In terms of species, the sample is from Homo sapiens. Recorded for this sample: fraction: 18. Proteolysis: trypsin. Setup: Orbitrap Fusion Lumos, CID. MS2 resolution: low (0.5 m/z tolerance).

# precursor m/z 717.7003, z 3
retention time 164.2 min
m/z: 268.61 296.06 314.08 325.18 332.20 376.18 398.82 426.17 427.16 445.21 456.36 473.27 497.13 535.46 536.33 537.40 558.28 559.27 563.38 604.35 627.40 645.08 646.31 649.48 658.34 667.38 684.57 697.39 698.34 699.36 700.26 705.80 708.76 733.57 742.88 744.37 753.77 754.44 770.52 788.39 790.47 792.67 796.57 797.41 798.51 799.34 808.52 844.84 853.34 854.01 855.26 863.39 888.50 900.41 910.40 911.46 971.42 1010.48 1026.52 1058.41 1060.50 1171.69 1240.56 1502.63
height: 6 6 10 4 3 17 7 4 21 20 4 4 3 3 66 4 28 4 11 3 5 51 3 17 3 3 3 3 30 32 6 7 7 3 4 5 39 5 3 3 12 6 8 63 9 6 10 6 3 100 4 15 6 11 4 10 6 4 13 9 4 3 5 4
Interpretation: [Acetyl]-STTLLSAFYDVDFLC[Carbamidomethyl]K[TMT6plex]
ID confidence: 0.99
Alternative assignments: none close
Theoretical neutral mass: 2150.0808 Da
Error: -0.8 ppm
Bond coverage: 12 of 15
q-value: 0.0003
From protein: mRNA decay activator protein ZFP36L2 (ZFP36L2, P47974)
Protein positions: 2-17
Observed mass: 2150.079 Da
Annotated peaks: 268.61 y2²⁺, 314.08 b3-H2O, 325.18 y3²⁺, 332.20 b3, 376.18 y1, 398.82 y4²⁺, 427.16 b4-H2O, 445.21 b4, 456.36 y5²⁺, 536.33 y2, 537.40 y2 13C, 558.28 b5, 559.27 b5 13C, 563.38 y7²⁺, 627.40 b6-H2O, 645.08 y8²⁺, 649.48 y3, 698.34 b7-H2O, 742.88 b13-H2O²⁺, 753.77 y10²⁺, 788.39 y11-H2O²⁺, 796.57 y4, 797.41 y11²⁺, 808.52 b14²⁺, 854.01 y12²⁺, 863.39 b8, 888.50 b15²⁺, 910.40 y13²⁺, 911.46 y5, 1010.48 y6, 1026.52 b9, 1240.56 b11, 1502.63 b13